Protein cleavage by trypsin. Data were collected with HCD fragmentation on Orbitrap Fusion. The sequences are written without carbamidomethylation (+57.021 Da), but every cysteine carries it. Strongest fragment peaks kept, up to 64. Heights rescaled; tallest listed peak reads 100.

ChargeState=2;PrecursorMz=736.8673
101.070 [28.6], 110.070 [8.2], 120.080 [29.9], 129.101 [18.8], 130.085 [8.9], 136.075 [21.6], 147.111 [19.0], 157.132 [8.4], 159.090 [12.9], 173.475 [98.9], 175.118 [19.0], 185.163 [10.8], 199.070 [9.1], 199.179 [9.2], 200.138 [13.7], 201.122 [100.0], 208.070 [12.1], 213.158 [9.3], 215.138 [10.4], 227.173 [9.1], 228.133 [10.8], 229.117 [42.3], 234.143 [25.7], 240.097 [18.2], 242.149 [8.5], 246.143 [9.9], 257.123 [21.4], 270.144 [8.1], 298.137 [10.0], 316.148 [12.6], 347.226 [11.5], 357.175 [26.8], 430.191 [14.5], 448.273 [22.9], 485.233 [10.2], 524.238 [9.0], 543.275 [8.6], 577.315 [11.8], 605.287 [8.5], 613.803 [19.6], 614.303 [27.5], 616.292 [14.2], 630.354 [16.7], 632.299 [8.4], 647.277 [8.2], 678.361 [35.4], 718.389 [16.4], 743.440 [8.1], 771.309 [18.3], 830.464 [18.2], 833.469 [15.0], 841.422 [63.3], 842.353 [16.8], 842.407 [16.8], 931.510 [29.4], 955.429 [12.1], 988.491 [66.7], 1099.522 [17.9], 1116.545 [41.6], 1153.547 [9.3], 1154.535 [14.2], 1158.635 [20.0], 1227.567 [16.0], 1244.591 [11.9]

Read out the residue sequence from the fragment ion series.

In neutral form, the 2+ precursor at m/z 736.8673 has a mass of 1471.720 Da.

y series | from C-terminus | start H2O + H+ (19.018):
y1 147.111: +128.093 = K
y2 234.143: +87.032 = S
y3 347.226: +113.083 = L/I
y4 448.273: +101.047 = T
y5 577.315: +129.042 = E
y6 678.361: +101.046 = T
y7 841.422: +163.061 = Y
y8 988.491: +147.069 = F
y9 1116.545: +128.054 = Q
Going from the last y ion to the whole peptide (MH+): 356.18 = an unresolved gap

Stepping through the b ions from the N-terminus, beginning from a proton (1.007):
b2 229.117: +228.110 = a gap (could be D + L/I, or E + V, or M + P, in either order)
b3 357.175: +128.058 = Q
b4 485.233: +128.058 = Q
b5 632.299: +147.066 = F

So far the sequence reads {228.110}QQFYTETLSK, with masses in place of the unread parts. Leu and Ile weigh the same, so both are written L.

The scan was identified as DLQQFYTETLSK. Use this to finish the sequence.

- DL: calculated 228.111, observed 228.110
Calculated mass 1471.719 Da; observed 1471.720 Da.

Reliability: 99%
Marked peaks:
m/z 101.07: imm. Q
m/z 120.08: imm. F
m/z 129.10: y1-H2O
m/z 130.09: y1-NH3
m/z 136.08: imm. Y
m/z 147.11: y1
m/z 201.12: a2
m/z 215.14: TL internal
m/z 229.12: b2
m/z 234.14: y2
m/z 242.15: LQ internal
m/z 257.12: QQ internal
m/z 347.23: y3
m/z 357.18: b3
m/z 448.27: y4
m/z 485.23: b4
m/z 577.32: y5
m/z 613.80: y10-H2O++
m/z 614.30: y10-H2O++ iso1
m/z 632.30: b5
m/z 678.36: y6
m/z 841.42: y7
m/z 988.49: y8
m/z 1099.52: y9-NH3
m/z 1116.55: y9